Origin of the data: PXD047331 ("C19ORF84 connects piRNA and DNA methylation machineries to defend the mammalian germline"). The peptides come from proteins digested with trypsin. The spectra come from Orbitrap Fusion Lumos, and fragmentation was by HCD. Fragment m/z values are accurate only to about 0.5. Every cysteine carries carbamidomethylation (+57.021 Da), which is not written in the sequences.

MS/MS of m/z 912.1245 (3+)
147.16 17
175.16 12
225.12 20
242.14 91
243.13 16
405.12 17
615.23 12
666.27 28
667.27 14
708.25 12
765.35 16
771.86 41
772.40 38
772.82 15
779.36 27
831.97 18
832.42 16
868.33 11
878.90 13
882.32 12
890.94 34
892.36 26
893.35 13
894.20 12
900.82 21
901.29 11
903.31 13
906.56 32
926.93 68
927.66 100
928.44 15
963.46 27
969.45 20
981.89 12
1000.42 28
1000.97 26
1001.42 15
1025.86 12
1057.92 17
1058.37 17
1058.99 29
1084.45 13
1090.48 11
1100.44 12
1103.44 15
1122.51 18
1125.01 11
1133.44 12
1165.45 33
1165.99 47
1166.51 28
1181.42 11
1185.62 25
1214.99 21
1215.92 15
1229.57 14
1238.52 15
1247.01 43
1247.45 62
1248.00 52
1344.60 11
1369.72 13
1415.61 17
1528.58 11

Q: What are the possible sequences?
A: LQYSQDM[+15.9949]PNLLADEHALIASYVAR (confidence 0.99)

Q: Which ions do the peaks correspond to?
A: y1 175.16; b2-NH3 225.12; b2 242.14; b3 405.12; y11^2 615.23; y6 666.27; y6+i 667.27; y13^2 708.25; y14^2 765.35; y7 779.36; y22^3 831.97; y16^2 878.90; b7 882.32; y8 892.36; y8+i 893.35; y17^2 926.93; y9 963.46; b17-H2O^2 969.45; y18^2 1000.42; y19^2 1058.37; y10 1100.44; y20^2 1122.51; y21^2 1165.99; y11 1229.57; y22^2 1247.45; y12 1344.60; y13 1415.61

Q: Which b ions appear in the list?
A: b2, b3 and b7.